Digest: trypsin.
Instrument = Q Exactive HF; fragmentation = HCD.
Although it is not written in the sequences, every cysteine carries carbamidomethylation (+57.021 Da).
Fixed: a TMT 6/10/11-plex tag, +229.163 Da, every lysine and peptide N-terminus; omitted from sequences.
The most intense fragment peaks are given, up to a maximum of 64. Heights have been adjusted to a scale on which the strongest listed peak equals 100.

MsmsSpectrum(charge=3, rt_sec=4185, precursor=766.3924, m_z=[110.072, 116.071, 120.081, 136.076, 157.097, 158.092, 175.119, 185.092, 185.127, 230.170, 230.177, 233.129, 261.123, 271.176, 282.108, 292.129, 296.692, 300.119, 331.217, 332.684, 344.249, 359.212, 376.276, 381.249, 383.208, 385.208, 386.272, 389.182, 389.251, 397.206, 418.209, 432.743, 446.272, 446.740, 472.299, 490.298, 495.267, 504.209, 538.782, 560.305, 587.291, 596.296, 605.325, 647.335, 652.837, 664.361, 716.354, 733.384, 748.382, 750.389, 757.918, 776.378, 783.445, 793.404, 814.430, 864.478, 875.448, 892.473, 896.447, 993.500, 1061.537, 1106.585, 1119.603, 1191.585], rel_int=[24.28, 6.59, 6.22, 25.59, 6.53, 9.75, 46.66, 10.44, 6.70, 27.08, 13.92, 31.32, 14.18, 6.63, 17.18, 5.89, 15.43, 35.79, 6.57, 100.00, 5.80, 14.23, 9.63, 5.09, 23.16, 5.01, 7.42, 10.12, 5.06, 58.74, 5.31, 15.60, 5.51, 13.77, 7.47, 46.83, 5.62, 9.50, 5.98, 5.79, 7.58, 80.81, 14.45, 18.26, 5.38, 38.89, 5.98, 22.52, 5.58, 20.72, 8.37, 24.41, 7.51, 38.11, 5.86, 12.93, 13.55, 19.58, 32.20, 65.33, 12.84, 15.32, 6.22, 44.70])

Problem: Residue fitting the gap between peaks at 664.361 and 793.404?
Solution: The spacing of 129.043 matches glutamate (E), whose residue mass is 129.043.

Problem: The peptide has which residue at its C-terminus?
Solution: Arginine, R.

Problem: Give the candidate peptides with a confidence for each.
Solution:
- RYDEVPSDLPYQDTTIR | 99%

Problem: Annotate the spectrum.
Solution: imm Y = 136.076; internal-PS-CO = 157.097; y1-NH3 = 158.092; y1 = 175.119; internal-PS = 185.092; intact tag = 230.170; internal-PY-CO = 233.129; internal-PY = 261.123; y2-NH3 = 271.176; internal-PSD-H2O = 282.108; internal-YQ = 292.129; internal-PSD = 300.119; b3(2+) = 332.684; b1 = 386.272; internal-PYQ = 389.182; y3 = 389.251; b4(2+) = 397.206; b5(2+) = 446.740; y4 = 490.298; b6(2+) = 495.267; internal-PYQD = 504.209; b7(2+) = 538.782; b8-H2O(2+) = 587.291; b8(2+) = 596.296; y5 = 605.325; b3-NH3 = 647.335; b9(2+) = 652.837; b3 = 664.361; y6-NH3 = 716.354; y6 = 733.384; b4-NH3 = 776.378; b4 = 793.404; a5 = 864.478; b5-NH3 = 875.448; b5 = 892.473; y7 = 896.447; y8 = 993.500; y9 = 1106.585; b8 = 1191.585